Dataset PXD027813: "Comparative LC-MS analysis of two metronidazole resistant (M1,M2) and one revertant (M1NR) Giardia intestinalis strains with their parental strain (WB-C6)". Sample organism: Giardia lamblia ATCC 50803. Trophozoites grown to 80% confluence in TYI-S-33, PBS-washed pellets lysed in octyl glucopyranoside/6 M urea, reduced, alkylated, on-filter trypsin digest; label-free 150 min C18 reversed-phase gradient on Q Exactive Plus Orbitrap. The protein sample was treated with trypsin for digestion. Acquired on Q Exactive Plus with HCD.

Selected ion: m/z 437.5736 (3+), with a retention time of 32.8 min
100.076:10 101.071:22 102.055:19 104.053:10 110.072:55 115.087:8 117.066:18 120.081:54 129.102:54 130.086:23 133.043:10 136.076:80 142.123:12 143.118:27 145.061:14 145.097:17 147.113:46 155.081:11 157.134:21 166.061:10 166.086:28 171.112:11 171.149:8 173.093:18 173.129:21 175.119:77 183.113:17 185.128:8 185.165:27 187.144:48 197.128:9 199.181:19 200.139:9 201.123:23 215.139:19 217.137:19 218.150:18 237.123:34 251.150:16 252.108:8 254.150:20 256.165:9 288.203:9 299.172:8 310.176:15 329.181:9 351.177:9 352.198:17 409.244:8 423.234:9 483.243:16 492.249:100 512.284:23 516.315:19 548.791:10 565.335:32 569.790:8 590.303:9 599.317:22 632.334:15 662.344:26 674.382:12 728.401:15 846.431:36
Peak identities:
* 147.113 = y(1)
* 218.150 = y(2)
* 516.315 = y(5)
* 674.382 = y(7)
* 846.431 = y(9)
* 492.249 = y(10)²⁺
* 548.791 = y(11)²⁺
* 599.317 = y(12)²⁺
* 215.139 = b(2)
* 129.102 = y(1)-H2O
* 130.086 = y(1)-NH3
* 200.139 = y(2)-H2O
* 201.123 = y(2)-NH3
* 329.181 = y(3)-NH3
* 483.243 = y(10)-H2O²⁺
* 197.128 = b(2)-H2O
* 187.144 = a(2)
* 299.172 = internal-GLQ
* 352.198 = internal-TIH
* 101.071 = Q immonium
* 110.072 = H immonium
Candidate: ITIHGN(+0.98)GTGLQAK
ID confidence: secure
Competing matches: none
Formula: C56H95N17O19; Matched intensity: 41%; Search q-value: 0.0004; Source protein: Transketolase (GL50803_009704, A8BVD3)